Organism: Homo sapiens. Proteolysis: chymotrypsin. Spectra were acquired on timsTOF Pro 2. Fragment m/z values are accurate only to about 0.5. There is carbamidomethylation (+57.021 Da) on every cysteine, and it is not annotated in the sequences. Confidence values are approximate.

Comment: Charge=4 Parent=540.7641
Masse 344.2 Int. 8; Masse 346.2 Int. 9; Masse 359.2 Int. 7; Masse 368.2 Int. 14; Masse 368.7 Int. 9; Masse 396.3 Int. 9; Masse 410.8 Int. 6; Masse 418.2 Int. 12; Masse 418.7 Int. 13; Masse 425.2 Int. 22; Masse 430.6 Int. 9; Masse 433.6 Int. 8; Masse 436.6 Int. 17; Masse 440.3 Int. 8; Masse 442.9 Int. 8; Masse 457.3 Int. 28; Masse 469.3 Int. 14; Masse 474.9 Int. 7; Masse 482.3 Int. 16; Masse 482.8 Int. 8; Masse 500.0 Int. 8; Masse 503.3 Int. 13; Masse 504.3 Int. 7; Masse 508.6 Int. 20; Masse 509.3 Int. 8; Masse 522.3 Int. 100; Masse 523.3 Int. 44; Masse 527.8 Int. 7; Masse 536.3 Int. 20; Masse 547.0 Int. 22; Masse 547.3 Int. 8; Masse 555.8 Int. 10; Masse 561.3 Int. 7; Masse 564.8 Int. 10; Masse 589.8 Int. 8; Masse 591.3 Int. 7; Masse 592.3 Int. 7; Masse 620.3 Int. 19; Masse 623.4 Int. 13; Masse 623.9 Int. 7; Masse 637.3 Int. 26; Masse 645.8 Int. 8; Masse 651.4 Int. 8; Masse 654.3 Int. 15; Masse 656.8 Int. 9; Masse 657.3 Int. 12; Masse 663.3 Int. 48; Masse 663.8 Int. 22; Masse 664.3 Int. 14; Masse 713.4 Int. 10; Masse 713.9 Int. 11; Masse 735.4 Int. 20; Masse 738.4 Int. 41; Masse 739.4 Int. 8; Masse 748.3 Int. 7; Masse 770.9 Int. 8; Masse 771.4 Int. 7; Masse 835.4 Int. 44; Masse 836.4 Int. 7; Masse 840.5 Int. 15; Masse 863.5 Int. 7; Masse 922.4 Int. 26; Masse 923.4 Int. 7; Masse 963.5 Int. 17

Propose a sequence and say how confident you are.
RDGKYDLDFKSPTDPSRY [99%]

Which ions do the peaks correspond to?
425.2 = y3 | 522.3 = y4 | 637.3 = y5 | 738.4 = y6 | 835.4 = y7 | 418.2 = y7++ | 922.4 = y8 | 656.8 = y11++ | 713.4 = y12++ | 770.9 = y13++ | 457.3 = b4 | 620.3 = b5 | 735.4 = b6 | 368.2 = b6++ | 963.5 = b8 | 482.3 = b8++ | 555.8 = b9++ | 663.3 = b11++ | 440.3 = b4-NH3 | 592.3 = a5 | 547.0 = b9-H2O++ or b14+++ | 536.3 = parent-H2O++++ | 523.3 = y4 isotope | 739.4 = y6 isotope | 836.4 = y7 isotope | 923.4 = y8 isotope

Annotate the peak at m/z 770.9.
The peak at m/z 770.9 is assigned to y13++, which represents the last 13 residues (DLDFKSPTDPSRY), charge 2+.